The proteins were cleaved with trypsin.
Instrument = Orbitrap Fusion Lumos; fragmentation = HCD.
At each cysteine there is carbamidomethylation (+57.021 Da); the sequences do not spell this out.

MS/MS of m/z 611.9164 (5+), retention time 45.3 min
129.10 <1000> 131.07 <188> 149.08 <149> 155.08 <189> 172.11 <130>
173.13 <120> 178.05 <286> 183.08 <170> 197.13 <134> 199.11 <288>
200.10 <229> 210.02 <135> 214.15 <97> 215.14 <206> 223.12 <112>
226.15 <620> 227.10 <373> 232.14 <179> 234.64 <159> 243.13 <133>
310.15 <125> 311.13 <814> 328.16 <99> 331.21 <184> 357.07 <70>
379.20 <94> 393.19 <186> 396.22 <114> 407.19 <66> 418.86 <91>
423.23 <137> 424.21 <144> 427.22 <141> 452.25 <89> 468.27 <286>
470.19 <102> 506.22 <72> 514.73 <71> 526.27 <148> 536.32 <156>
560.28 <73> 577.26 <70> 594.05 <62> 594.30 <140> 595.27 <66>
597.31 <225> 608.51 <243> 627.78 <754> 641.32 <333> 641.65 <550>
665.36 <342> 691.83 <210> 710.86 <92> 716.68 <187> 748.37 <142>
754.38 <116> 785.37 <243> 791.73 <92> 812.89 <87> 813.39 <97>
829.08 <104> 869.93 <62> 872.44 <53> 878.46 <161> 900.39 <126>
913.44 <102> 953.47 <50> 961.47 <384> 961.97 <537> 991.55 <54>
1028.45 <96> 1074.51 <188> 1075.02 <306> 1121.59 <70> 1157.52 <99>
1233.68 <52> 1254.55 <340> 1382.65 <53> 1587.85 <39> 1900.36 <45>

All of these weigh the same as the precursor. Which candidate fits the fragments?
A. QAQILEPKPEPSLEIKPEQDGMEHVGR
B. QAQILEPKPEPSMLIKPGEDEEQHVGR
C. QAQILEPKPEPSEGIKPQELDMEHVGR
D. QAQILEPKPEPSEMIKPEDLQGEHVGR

QAQILEPKPEPSLEIKPEQDGMEHVGR, labeled A.

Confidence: 99%
Fragment matches:
| m/z | ion |
|---|---|
| 232.14 | y2 |
| 331.21 | y3 |
| 468.27 | y4 |
| 234.64 | y4++ |
| 597.31 | y5 |
| 785.37 | y7 |
| 393.19 | y7++ |
| 900.39 | y8 |
| 1028.45 | y9 |
| 514.73 | y9++ |
| 1254.55 | y11 |
| 627.78 | y11++ |
| 418.86 | y11+++ |
| 1382.65 | y12 |
| 691.83 | y12++ |
| 748.37 | y13++ |
| 812.89 | y14++ |
| 961.47 | y17++ |
| 641.32 | y17+++ |
| 1074.51 | y19++ |
| 716.68 | y19+++ |
| 791.73 | y21+++ |
| 872.44 | y23+++ |
| 200.10 | b2 |
| 328.16 | b3 |
| 506.22 | y9-NH3++ |
| 183.08 | b2-NH3 |
| 310.15 | b3-H2O |
| 311.13 | b3-NH3 |
| 423.23 | b4-H2O |
| 424.21 | b4-NH3 |
| 536.32 | b5-H2O |
| 665.36 | b6-H2O |
| 172.11 | a2 |
| 608.51 | prec-NH3^5 |
| 199.11 | int(EP-CO) |
| 215.14 | int(LE-CO) |
| 226.15 | int(PK) |
| 227.10 | int(EP) |
| 243.13 | int(LE) |
| 427.22 | int(EPSL) |
| 452.25 | int(EPKP) |
| 470.19 | int(PEQD) |
| 641.65 | y17+++ iso1 |
| 813.39 | y14++ iso1 |
| 961.97 | y17++ iso1 |
| 1075.02 | y19++ iso1 |